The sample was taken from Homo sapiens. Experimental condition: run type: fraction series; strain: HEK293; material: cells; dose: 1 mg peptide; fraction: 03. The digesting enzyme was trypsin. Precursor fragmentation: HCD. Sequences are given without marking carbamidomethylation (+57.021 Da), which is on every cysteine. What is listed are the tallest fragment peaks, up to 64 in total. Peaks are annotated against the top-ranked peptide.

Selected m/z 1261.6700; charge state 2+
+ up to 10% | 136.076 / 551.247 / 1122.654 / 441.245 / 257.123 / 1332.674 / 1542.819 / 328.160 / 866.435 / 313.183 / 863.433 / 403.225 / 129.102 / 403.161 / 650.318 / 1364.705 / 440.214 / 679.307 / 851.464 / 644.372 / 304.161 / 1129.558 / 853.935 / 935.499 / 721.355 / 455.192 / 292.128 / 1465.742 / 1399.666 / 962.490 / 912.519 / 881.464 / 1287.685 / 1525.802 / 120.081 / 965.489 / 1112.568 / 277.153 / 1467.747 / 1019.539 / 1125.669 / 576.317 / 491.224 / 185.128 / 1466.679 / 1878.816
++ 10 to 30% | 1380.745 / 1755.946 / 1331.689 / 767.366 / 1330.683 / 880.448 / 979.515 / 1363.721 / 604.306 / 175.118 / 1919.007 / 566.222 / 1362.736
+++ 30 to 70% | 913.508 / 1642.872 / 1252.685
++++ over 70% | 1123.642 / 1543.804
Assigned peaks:
175.12	y(1)+
304.16	y(2)+
403.23	y(3)+
644.37	y(5)+
913.51	y(8)+
1123.64	y(10)+
1252.69	y(11)+
1380.75	y(12)+
1543.80	y(13)+
1642.87	y(14)+
1755.95	y(15)+
1919.01	y(16)+
185.13	b(2)+
313.18	b(3)+
441.25	b(4)+
604.31	b(5)+
767.37	b(6)+
880.45	b(7)+
979.52	b(8)+
1399.67	b(11)+
1362.74	y(12)-H2O+
1363.72	y(12)-NH3+
1525.80	y(13)-H2O+
863.43	b(7)-NH3+
962.49	b(8)-NH3+
257.12	internal-QQ
277.15	internal-YL
292.13	internal-QY
328.16	internal-AQQ
440.21	internal-YYL
455.19	internal-QYY
491.22	internal-AQQY
136.08	Imm-Y
Top candidate: LAQQYYLVYQEPIPTAQLVQ(+0.98)R
ID confidence: very likely
Modified residues: deamidation on Q20 | Formula: C117H180N28O34 | Calculated mass: 2521.3217 Da | Matched intensity: 77% | Backbone bonds with an ion: 15 of 20 | Taxon: Homo sapiens